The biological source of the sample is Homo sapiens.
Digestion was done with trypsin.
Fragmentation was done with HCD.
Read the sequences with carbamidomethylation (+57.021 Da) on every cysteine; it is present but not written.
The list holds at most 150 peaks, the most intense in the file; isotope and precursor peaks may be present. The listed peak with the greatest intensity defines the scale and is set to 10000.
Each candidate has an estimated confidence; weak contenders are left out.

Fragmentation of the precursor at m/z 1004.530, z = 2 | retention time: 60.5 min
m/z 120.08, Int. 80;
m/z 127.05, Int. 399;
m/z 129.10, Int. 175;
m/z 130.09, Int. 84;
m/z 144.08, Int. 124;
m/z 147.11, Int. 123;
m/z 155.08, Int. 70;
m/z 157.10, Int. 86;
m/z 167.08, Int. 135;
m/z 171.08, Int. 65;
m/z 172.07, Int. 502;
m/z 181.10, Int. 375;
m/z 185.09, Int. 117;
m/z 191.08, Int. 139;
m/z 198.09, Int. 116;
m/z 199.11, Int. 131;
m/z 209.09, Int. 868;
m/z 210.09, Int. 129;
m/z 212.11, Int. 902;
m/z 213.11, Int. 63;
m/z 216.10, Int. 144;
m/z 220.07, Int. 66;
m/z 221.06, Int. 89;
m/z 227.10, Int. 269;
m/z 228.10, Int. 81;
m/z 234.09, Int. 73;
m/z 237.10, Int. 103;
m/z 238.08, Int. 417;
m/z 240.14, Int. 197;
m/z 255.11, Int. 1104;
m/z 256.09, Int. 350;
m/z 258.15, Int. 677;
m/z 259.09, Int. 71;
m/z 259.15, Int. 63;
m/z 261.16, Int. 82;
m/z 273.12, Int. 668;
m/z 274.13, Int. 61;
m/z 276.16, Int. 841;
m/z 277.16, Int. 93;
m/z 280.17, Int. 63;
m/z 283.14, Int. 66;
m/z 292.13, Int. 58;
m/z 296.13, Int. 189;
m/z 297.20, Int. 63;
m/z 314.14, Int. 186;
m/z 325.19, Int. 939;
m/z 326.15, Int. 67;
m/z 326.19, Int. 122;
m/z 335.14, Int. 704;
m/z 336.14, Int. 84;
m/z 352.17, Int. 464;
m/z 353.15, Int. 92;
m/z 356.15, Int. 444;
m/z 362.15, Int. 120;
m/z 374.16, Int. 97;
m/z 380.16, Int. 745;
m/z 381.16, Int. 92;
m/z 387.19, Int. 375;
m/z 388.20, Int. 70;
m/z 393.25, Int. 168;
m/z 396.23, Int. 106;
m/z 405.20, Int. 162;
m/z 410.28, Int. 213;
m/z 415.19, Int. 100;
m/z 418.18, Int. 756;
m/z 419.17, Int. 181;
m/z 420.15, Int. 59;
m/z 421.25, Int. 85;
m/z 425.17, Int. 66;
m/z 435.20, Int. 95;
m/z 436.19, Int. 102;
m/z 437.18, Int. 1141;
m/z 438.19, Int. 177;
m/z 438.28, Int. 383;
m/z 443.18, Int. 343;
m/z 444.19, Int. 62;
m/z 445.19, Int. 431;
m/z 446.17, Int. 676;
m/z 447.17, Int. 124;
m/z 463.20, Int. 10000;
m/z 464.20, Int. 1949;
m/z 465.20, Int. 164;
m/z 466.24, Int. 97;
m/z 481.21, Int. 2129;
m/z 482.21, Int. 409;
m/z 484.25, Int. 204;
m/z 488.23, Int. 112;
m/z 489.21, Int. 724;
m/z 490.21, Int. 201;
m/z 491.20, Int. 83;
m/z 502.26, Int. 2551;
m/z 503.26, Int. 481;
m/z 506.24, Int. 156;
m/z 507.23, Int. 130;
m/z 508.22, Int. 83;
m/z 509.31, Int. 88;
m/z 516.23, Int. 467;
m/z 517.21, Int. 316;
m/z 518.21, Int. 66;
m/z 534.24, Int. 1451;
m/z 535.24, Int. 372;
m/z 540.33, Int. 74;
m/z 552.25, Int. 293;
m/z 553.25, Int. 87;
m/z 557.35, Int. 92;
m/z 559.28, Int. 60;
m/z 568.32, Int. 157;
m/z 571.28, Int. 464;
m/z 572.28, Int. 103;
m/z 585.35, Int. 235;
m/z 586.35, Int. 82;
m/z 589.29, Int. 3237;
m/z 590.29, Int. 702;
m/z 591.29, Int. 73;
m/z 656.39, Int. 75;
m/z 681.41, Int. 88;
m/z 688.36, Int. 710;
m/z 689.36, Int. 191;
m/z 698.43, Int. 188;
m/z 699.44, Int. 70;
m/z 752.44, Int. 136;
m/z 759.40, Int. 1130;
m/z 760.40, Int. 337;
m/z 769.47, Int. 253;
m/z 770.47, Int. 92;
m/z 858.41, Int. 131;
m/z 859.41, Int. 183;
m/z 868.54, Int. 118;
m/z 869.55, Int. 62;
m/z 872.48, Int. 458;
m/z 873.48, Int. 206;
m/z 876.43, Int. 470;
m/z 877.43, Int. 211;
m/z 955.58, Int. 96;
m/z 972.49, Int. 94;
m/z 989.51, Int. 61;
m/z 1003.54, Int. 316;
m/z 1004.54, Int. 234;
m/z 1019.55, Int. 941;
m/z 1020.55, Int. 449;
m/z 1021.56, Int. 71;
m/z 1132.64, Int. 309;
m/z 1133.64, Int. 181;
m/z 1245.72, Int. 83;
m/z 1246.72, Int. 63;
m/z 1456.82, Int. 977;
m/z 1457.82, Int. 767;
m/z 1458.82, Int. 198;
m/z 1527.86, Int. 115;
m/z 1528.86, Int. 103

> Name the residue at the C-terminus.
K = lysine.

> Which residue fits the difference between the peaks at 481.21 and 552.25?
They sit 71.04 apart, and that matches alanine (A) (residue mass 71.04).

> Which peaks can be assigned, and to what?
147.11 -> y1 +K; 276.16 -> y2 +E; 405.20 -> y3 +E; 502.26 -> y4 +P; 589.29 -> y5 +S; 688.36 -> y6 +V; 759.40 -> y7 +A; 872.48 -> y8 +L; 1019.55 -> y9 +F; 1132.64 -> y10 +I; 1245.72 -> y11 +L; 1456.82 -> y13 +PN; 1527.86 -> y14 +A; 209.09 -> b2 +(pyro)-QP; 380.16 -> b4 +GN; 481.21 -> b5 +T; 552.25 -> b6 +A; 876.43 -> b9 +PNL; 989.51 -> b10 +I; 129.10 -> y1-H2O; 130.09 -> y1-NH3; 258.15 -> y2-H2O; 387.19 -> y3-H2O; 484.25 -> y4-H2O; 571.28 -> y5-H2O; 191.08 -> b2-H2O; 362.15 -> b4-H2O; 463.20 -> b5-H2O; 534.24 -> b6-H2O; 858.41 -> b9-H2O; 859.41 -> b9-NH3; 972.49 -> b10-NH3; 181.10 -> a2; 352.17 -> a4; 1004.54 -> precursor++; 144.08 -> internal GN-CO; 155.08 -> internal PG; 157.10 -> internal SP-CO; 167.08 -> internal SP-H2O; 172.07 -> internal GN; 185.09 -> internal SP; 198.09 -> internal NT-H2O; 199.11 -> internal PE-CO; 212.11 -> internal PN; 216.10 -> internal NT; 227.10 -> internal PE; 255.11 -> internal GNT-H2O; 259.09 -> internal EE; 261.16 -> internal IF; 273.12 -> internal GNT; 283.14 -> internal APN; 296.13 -> internal SPE-H2O; 314.14 -> internal SPE; 325.19 -> internal PNL; 356.15 -> internal PEE; 396.23 -> internal APNL; 438.28 -> internal PNLI; 443.18 -> internal SPEE; 585.35 -> internal PNLIF; 698.43 -> internal PNLIFL; 120.08 -> F immonium; 213.11 -> internal PN 13C; 259.15 -> y2-H2O 13C; 274.13 -> internal GNT 13C; 277.16 -> y2 13C; 326.19 -> internal PNL 13C; 381.16 -> b4 13C; 388.20 -> y3-H2O 13C; 444.19 -> internal SPEE 13C; 464.20 -> b5-H2O 13C; 465.20 -> b5-H2O 13C2; 482.21 -> b5 13C; 503.26 -> y4 13C; 535.24 -> b6-H2O 13C; 553.25 -> b6 13C; 572.28 -> y5-H2O 13C; 586.35 -> internal PNLIF 13C; 590.29 -> y5 13C; 591.29 -> y5 13C2; 689.36 -> y6 13C; 699.44 -> internal PNLIFL 13C; 760.40 -> y7 13C; 873.48 -> y8 13C; 877.43 -> b9 13C; 1020.55 -> y9 13C; 1021.56 -> y9 13C2; 1133.64 -> y10 13C; 1246.72 -> y11 13C; 1457.82 -> y13 13C; 1458.82 -> y13 13C2; 1528.86 -> y14 13C

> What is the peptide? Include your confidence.
(pyro)-QPGNTAPNLIFLAVSPEEK
ID confidence: 99%

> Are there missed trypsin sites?
Missed sites: 0.

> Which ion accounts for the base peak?
Identity of m/z 463.20: b5-H2O - the first 5 residues (QPGNT), charge 1+ after loss of water.